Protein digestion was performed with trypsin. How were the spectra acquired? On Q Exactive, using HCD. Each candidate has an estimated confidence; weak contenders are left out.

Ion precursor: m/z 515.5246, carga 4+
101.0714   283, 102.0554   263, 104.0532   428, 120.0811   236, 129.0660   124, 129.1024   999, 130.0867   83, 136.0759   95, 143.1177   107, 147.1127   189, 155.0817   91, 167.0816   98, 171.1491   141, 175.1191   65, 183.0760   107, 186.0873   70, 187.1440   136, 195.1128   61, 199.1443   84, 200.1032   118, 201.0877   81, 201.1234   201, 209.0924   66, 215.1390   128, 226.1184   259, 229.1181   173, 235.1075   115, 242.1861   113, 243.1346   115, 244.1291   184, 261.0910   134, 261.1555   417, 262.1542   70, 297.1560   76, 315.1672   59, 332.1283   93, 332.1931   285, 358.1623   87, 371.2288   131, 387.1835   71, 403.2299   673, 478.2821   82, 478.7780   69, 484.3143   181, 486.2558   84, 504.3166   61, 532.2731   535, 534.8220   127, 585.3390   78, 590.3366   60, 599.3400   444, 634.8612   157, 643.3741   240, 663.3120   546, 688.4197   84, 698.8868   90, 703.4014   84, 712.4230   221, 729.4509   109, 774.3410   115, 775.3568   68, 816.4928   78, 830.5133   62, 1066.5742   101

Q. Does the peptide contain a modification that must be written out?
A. None.

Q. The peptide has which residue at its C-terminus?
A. Lysine, symbol K.

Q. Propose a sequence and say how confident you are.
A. KLEIDLKDLEAQMEAANK (almost certain)

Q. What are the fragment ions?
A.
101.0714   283 [imm(Q)], 102.0554   263 [imm(E)], 104.0532   428 [imm(M)], 120.0811   236 [unknown], 129.0660   124 [unknown], 129.1024   999 [y1-H2O+], 130.0867   83 [y1-NH3+], 136.0759   95 [unknown], 143.1177   107 [unknown], 147.1127   189 [y1+], 155.0817   91 [unknown], 167.0816   98 [unknown], 171.1491   141 [unknown], 175.1191   65 [unknown], 183.0760   107 [int EA-H2O], 186.0873   70 [int AN], 187.1440   136 [unknown], 195.1128   61 [unknown], 199.1443   84 [unknown], 200.1032   118 [int AQ], 201.0877   81 [int EA], 201.1234   201 [int ID-CO], 209.0924   66 [unknown], 215.1390   128 [int LE-CO], 226.1184   259 [unknown], 229.1181   173 [int ID], 235.1075   115 [unknown], 242.1861   113 [b2+], 243.1346   115 [int LE], 244.1291   184 [y2-NH3+], 261.0910   134 [int ME], 261.1555   417 [y2+], 262.1542   70 [unknown], 297.1560   76 [unknown], 315.1672   59 [y3-NH3+], 332.1283   93 [int MEA], 332.1931   285 [y3+], 358.1623   87 [int EID], 371.2288   131 [b3+], 387.1835   71 [y7-H2O++], 403.2299   673 [y4+], 478.2821   82 [unknown], 478.7780   69 [unknown], 484.3143   181 [b4+], 486.2558   84 [int KDLE], 504.3166   61 [unknown], 532.2731   535 [y5+], 534.8220   127 [b9++], 585.3390   78 [unknown], 590.3366   60 [b10-H2O++], 599.3400   444 [b5+], 634.8612   157 [b11++], 643.3741   240 [unknown], 663.3120   546 [y6+], 688.4197   84 [unknown], 698.8868   90 [b12++], 703.4014   84 [unknown], 712.4230   221 [b6+], 729.4509   109 [unknown], 774.3410   115 [y7-NH3+], 775.3568   68 [unknown], 816.4928   78 [unknown], 830.5133   62 [unknown], 1066.5742   101 [unknown]

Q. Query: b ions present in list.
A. b2, b3, b4, b5, b6, b9, b11 and b12.

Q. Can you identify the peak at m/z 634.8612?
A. Assignment for m/z 634.8612: b11++, i.e. the first 11 residues (KLEIDLKDLEA), charge 2+.

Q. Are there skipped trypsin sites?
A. 2 found, after K1 and K7.

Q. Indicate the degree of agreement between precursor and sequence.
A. By calculation the m/z is 515.5240, which means an error of +1.3 ppm.